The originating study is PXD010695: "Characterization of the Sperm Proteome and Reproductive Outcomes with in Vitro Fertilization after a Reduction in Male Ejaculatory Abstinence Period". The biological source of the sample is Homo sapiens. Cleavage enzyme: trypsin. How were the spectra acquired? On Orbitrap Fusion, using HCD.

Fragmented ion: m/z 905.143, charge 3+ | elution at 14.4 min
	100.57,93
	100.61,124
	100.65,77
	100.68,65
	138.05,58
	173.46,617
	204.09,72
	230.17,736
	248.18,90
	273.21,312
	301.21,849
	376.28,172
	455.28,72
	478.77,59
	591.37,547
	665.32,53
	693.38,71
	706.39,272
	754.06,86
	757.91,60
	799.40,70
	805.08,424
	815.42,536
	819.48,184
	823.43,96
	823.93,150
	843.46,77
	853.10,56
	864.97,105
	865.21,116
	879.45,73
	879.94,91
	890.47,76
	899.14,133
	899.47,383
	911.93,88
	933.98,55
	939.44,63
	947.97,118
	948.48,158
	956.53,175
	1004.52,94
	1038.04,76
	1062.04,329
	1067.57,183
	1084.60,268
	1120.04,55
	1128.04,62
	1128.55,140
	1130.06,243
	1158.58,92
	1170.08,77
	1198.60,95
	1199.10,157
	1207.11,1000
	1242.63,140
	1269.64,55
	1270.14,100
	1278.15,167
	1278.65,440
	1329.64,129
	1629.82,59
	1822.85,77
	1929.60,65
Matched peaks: 376.28 [y1 +K(+229.16)], 591.37 [y3 +SQ], 706.39 [y4 +D], 819.48 [y5 +L], 956.53 [y6 +H], 478.77 [y6^2], 1084.60 [y7 +Q], 843.46 [y10^2 +K(+229.16)EN(+0.98)], 1038.04 [y13^2 +TC(+57.02)Q], 1130.06 [y15^2 +PS], 1158.58 [y16^2 +G], 1207.11 [y17^2 +P], 805.08 [y17^3], 301.21 [b1 +(+229.16)-A], 455.28 [b3 +PG], 693.38 [b9^2], 757.91 [b10^2 +E], 1629.82 [b11 +N(+0.98)], 815.42 [b11^2], 879.45 [b12^2 +Q], 947.97 [b13^2 +H], 1004.52 [b14^2 +L], 1062.04 [b15^2 +D], 1067.57 [y7-NH3], 1198.60 [y17-NH3^2], 273.21 [a1], 899.14 [precursor-H2O^3], 899.47 [precursor-NH3^3], 230.17 [whole tag], 948.48 [b13^2+i], 1199.10 [y17-NH3^2+i]
Sequence: (+229.16)-APGPSTC(+57.02)QK(+229.16)EN(+0.98)QHLDSQK(+229.16)
Probability: 99%
Calculated monoisotopic mass: 2712.4110 Da
Backbone bonds with an ion: 13 of 17
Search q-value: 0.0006
Protein: A-kinase anchor protein 4 (AKAP4, Q5JQC9)
Observed mass: 2712.407 Da
Residues whose order the peaks leave open: P4-S5, T6-Q8, S16-Q17